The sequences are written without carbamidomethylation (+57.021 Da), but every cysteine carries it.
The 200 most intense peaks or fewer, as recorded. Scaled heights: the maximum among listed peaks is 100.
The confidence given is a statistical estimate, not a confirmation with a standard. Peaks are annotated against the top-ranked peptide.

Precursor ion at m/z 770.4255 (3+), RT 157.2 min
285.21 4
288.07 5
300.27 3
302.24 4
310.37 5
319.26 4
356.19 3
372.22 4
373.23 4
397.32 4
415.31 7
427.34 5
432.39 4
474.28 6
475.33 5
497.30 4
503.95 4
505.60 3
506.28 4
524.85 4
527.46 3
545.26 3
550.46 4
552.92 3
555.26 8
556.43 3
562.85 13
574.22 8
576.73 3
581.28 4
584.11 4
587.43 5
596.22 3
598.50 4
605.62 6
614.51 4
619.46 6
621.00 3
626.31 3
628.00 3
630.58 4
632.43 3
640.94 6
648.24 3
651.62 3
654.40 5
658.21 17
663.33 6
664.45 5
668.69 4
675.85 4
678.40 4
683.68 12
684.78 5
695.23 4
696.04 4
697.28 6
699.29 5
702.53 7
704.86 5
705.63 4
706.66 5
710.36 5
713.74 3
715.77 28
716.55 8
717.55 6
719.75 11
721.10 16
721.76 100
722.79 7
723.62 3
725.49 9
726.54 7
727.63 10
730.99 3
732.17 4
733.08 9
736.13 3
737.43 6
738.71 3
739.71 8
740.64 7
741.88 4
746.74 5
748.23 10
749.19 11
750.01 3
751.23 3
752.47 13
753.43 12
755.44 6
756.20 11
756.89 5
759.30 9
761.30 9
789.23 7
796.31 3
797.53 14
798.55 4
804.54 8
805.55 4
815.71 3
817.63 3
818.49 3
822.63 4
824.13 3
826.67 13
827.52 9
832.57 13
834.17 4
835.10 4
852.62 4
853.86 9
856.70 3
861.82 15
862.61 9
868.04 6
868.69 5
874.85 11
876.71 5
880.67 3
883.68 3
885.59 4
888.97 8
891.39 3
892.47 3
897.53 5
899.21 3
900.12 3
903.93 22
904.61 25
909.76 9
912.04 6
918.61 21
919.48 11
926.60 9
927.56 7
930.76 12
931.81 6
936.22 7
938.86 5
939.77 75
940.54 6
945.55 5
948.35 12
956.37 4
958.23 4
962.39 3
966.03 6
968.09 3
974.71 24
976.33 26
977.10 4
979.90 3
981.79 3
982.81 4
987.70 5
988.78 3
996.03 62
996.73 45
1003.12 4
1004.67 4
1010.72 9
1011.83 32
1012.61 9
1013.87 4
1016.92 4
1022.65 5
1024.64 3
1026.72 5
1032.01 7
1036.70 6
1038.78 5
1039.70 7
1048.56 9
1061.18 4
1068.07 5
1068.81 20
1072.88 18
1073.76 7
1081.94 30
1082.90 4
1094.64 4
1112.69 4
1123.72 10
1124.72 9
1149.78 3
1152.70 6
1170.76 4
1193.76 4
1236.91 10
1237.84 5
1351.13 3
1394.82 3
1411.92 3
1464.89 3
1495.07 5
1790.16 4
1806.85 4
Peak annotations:
m/z 319.26: y2 +K(carb)E
m/z 432.39: y3 +L
m/z 574.22: y5 +AA
m/z 948.35: y17²⁺
m/z 1048.56: y19²⁺ +LS
m/z 897.53: b9
m/z 1010.72: b10 +L
m/z 1123.72: b11 +L
m/z 1236.91: b12 +L
m/z 683.68: b13²⁺ +E
m/z 748.23: b14²⁺ +E
m/z 903.93: b17²⁺ +IQA
m/z 939.77: b18²⁺ +A
m/z 996.03: b19²⁺ +L
m/z 1081.94: b20²⁺ +K(carb)
m/z 926.60: y8-H2O
m/z 930.76: b18-H2O²⁺
m/z 1072.88: b20-H2O²⁺
m/z 797.53: y7-H2O or y14-H2O²⁺
m/z 1124.72: b11 isotope
m/z 1237.84: b12 isotope
Suggested sequence: ITLSPEGAQLLLEEIQAALK(carb)E
Probability: 0.90
Theoretical neutral mass: 2308.2526 Da | Precursor mass error: +0.9 ppm | Share of listed intensity explained: 22% | Protein's organism: Bacillus subtilis | Precursor neutral mass: 2308.255 Da

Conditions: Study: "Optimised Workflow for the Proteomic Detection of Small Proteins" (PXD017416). Taxonomy: Bacillus subtilis subsp. subtilis str. 168. Protease used: trypsin. The fragmentation method was CID. Fragment tolerance: 0.5 m/z.